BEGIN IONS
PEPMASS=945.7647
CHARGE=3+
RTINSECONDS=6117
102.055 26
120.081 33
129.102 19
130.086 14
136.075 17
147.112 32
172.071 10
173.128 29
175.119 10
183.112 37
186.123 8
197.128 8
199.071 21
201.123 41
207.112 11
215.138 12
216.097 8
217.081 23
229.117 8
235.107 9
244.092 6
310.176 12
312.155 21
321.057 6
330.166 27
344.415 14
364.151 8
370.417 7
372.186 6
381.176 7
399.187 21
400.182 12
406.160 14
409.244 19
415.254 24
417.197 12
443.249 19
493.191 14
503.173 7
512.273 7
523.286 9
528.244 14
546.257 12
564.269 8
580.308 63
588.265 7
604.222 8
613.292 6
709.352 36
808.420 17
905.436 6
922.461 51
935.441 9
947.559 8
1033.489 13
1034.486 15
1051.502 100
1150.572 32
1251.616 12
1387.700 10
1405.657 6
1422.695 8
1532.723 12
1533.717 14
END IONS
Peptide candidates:
1. ISEISFEEFDSEGNTVENVEGNVYK	very high, 99%
Mods: none | Molecular formula: C123H183N29O48 | Calculated monoisotopic mass: 2834.2770 Da | Precursor error: -1.7 ppm | Explained intensity: 83% | From protein: Primer terminal protein (3, P03681) | Measured neutral mass: 2834.272 Da | Residues the ladder does not order: I1-S2, S5-E8, F9-E12, G13-N14
Labelled peaks:
y(1)+ 147.112
y(2)+ 310.176
y(3)+ 409.244
y(4)+ 523.286
y(5)+ 580.308
y(6)+ 709.352
y(7)+ 808.420
y(8)+ 922.461
y(9)+ 1051.502
y(10)+ 1150.572
y(11)+ 1251.616
y(13)+ 1422.695
b(2)+ 201.123
b(3)+ 330.166
b(4)+ 443.249
b(8)+ 935.441
y(1)-H2O+ 129.102
y(1)-NH3+ 130.086
y(8)-NH3+ 905.436
y(9)-H2O+ 1033.489
y(9)-NH3+ 1034.486
y(13)-NH3+ 1405.657
y(14)-H2O+ 1533.717
b(2)-H2O+ 183.112
b(3)-H2O+ 312.155
b(5)-H2O+ 512.273
a(2)+ 173.128
a(4)+ 415.254
internal-GN 172.071
internal-SE-H2O 199.071
internal-SF-CO 207.112
internal-NT 216.097
internal-SE 217.081
internal-VE 229.117
internal-SF 235.107
internal-EN 244.092
internal-SFE 364.151
internal-GNTV 372.186
internal-NVEG 400.182
internal-FEE 406.160
internal-SEIS 417.197
internal-SFEE 493.191
immonium E 102.055
immonium F 120.081
immonium Y 136.075

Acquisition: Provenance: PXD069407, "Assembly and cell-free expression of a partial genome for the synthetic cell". Conditions of this sample: material: cell-free expression reaction (PURE system); time: 16 h at 37 °C; extract: tryptic digest. Digest: trypsin. Instrument used: Q Exactive.